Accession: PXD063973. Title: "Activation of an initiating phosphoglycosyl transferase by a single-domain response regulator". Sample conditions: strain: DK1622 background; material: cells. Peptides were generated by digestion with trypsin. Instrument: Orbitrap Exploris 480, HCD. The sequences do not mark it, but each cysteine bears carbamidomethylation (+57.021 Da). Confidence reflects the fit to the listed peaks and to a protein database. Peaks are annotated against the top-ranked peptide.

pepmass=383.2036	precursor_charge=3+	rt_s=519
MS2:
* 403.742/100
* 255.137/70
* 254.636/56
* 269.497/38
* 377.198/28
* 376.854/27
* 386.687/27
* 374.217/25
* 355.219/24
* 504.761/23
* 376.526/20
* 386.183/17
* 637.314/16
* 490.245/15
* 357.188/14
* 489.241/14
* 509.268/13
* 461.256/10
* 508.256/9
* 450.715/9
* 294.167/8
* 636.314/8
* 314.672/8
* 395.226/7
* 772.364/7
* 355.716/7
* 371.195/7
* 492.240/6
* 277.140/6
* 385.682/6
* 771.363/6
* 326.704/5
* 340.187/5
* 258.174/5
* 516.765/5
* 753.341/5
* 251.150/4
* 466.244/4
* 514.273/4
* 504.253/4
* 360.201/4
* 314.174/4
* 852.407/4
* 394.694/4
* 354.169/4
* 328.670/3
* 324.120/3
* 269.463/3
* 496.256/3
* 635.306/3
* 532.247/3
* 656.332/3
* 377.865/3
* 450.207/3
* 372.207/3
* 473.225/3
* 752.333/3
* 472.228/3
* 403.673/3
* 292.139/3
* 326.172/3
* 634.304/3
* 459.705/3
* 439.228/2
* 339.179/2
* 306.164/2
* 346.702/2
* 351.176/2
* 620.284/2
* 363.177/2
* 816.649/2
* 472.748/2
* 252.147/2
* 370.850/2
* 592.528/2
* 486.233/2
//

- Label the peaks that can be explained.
  258.174 y4++
326.704 y5++
355.219 y6++
403.742 y7++
269.497 y7+++
461.256 y8++
346.702 y6-NH3++
395.226 y7-NH3++
324.120 b3-H2O
377.198 precursor-H2O+++
292.139 PGH internal
363.177 PGHA internal

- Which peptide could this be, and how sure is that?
  EPDPGHALRR
Match confidence: high, 98%